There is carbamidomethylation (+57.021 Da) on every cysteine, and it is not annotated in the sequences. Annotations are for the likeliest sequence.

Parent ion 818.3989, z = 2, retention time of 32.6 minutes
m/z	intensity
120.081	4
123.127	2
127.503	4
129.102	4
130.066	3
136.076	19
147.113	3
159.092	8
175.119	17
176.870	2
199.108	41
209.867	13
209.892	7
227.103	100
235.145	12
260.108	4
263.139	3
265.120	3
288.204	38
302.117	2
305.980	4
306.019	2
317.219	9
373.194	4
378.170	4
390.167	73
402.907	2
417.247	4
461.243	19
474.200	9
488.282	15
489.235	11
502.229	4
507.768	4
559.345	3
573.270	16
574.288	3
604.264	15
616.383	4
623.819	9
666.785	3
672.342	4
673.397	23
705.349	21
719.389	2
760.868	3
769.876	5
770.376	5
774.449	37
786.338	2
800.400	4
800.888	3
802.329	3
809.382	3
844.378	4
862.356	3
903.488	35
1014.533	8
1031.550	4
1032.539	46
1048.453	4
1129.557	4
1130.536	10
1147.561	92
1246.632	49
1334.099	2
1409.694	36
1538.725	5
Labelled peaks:
y1 +R	175.119
y2 +I	288.204
y3 +E	417.247
y4 +A	488.282
y5 +K	616.383
y6 +G	673.397
y7 +T	774.449
y8 +E	903.488
y9 +E	1032.539
y10 +D	1147.561
y10(2+)	574.288
y11 +V	1246.632
y11(2+)	623.819
y12 +Y	1409.694
y12(2+)	705.349
y13 +E	1538.725
y13(2+)	769.876
b2 +PE	227.103
b3 +Y	390.167
b4 +V	489.235
b5 +D	604.264
b7 +EE	862.356
y9-H2O	1014.533
y9-H2O(2+)	507.768
y10-H2O	1129.557
y10-NH3	1130.536
y13-H2O(2+)	760.868
a2	199.108
a4	461.243
int(YV-CO)	235.145
int(YV)	263.139
imm Y	136.076
y13(2+) isotope	770.376
Putative peptide: PEYVDEETGKAEIR
Est. probability: 99%
Alternative assignments: nothing close
PTMs: none; Theoretical neutral mass: 1634.7788 Da; Share of listed intensity explained: 83%; Protein match: Translation initiation factor IF-2 (infB, Q18BH4); Location: 545-558; Species: Clostridioides difficile; Termini: one end was not made by the enzyme

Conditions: Source species: Clostridioides difficile 630. The study characterises CotL, a spore coat protein of Clostridioides difficile needed for assembly of the spore coat and exosporium. Shotgun proteomics of purified spores was used to identify spore proteins. Only one run, from strain 630 spores, is deposited here. The sample: strain: 630; material: spores; extract: total spore proteins, urea 8 M. Proteolytic enzyme: trypsin. Fragmentation was carried out by HCD, with Q Exactive HF as the instrument.